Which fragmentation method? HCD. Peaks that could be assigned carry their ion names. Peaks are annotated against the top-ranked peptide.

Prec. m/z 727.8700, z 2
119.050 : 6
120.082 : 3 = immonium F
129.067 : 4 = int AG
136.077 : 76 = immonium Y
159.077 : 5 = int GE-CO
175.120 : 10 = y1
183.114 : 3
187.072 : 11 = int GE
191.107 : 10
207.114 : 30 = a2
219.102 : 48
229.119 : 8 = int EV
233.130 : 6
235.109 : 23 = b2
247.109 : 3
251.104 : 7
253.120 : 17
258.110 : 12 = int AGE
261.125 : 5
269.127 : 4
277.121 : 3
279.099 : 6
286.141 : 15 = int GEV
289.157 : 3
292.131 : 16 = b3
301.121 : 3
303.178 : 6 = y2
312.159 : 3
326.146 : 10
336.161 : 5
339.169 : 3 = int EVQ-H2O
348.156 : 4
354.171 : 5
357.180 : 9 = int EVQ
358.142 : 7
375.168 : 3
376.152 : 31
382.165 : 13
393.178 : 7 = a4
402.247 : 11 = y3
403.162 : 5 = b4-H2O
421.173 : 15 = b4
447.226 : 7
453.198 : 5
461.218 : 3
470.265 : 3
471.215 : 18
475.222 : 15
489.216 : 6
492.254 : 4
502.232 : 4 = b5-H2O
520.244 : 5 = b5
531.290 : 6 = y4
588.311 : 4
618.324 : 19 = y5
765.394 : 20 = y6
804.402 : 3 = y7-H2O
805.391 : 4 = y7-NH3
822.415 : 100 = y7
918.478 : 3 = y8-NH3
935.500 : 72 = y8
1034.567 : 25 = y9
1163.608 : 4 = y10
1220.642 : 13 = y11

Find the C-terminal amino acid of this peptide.
That is arginine (R).

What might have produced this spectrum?
YAGEVLGFSEVQR
Estimated probability: 0.99

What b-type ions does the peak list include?
b2, b3, b4 and b5.

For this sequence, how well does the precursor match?
Expected m/z 727.8673; deviation +3.6 ppm.

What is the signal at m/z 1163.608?
m/z 1163.608 is due to y10, that is, the last 10 residues (EVLGFSEVQR), charge 1+.